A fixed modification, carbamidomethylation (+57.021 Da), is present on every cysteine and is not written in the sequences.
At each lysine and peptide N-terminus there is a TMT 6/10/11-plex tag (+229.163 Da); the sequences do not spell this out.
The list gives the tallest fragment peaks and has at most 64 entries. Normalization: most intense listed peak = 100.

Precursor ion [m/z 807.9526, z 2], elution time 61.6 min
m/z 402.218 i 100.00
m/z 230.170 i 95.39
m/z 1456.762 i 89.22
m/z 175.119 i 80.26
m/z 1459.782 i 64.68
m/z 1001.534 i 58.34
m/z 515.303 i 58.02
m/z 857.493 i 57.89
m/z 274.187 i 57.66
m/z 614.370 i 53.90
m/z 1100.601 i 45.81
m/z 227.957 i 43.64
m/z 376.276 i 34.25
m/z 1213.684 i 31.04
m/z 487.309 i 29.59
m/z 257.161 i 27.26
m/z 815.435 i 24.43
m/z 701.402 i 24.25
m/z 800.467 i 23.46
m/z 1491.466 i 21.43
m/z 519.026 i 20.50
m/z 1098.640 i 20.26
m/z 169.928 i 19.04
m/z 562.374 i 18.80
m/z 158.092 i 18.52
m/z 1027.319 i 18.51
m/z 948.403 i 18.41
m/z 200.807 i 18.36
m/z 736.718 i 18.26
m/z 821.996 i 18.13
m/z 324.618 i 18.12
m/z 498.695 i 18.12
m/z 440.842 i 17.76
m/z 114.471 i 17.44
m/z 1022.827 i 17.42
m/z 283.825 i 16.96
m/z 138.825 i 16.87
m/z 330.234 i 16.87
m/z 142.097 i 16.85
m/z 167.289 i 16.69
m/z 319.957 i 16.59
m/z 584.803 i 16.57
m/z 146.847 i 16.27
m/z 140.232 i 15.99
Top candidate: GDIVSVGLQGGEVR, confident, 99%
Mods: only the fixed ones; Mass error: -2.1 ppm; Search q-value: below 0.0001; From protein: Myosin heavy chain, muscle (Mhc, P05661); Protein positions: 57-70; Organism: Drosophila melanogaster; Stretches of unproven order: G1-D2, L8-Q9, G10-E12
Fragment matches:
158.092,y1-17
175.119,y1
230.170,cleaved tag
257.161,y2-17
274.187,y2
402.218,b2
487.309,a3
515.303,b3
614.370,b4
701.402,b5
800.467,b6
815.435,y8
857.493,b7
1001.534,y10
1098.640,b9
1100.601,y11
1213.684,y12

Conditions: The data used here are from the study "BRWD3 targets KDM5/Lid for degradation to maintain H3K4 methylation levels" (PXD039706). Sampled organism(s): Drosophila melanogaster. The sample: material: embryos; time: 18-24 h after egg laying; extract: anti-HA immunoprecipitation; mixed conditions: BRWD3-HA IP and Oregon-R control IP, 3 replicates each. Protein digestion was performed with trypsin. Acquisition: HCD on Orbitrap Fusion.